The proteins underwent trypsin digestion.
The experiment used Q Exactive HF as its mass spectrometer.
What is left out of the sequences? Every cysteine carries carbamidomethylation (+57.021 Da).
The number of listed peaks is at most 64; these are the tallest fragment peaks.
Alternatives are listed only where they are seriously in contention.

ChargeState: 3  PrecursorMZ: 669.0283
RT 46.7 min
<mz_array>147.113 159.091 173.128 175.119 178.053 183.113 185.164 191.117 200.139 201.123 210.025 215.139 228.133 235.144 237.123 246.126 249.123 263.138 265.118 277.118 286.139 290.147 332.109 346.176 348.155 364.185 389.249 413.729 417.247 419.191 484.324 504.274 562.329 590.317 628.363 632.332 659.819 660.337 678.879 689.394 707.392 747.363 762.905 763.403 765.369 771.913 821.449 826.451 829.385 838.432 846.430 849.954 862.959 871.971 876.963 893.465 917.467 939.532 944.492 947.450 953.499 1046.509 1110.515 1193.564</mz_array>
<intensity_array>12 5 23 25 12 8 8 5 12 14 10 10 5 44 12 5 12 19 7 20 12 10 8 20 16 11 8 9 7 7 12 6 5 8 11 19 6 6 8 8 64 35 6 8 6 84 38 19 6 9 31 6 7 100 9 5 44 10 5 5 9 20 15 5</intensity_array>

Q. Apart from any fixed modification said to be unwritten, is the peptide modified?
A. No modifications to list.

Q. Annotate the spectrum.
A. y1 +R (175.119) | y4 +PIV (484.324) | y12^2 (628.363) | y13^2 +T (678.879) | y14^2 +G (707.392) | y15^2 +E (771.913) | y16^2 +V (821.449) | y17^2 +T (871.971) | y18^2 +Y (953.499) | b2 +VY (263.138) | b3 +T (364.185) | y15-H2O^2 (762.905) | y15-NH3^2 (763.403) | y17-H2O^2 (862.959) | y18-H2O^2 (944.492) | b3-H2O (346.176) | a2 (235.144) | TV-CO internal (173.128) | TV-H2O internal (183.113) | TV internal (201.123) | AVG internal (228.133) | YT-CO internal (237.123) | YT internal (265.118) | VEG internal (286.139)

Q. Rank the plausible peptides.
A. VYTVEGTSATAVGREPIVR (0.99)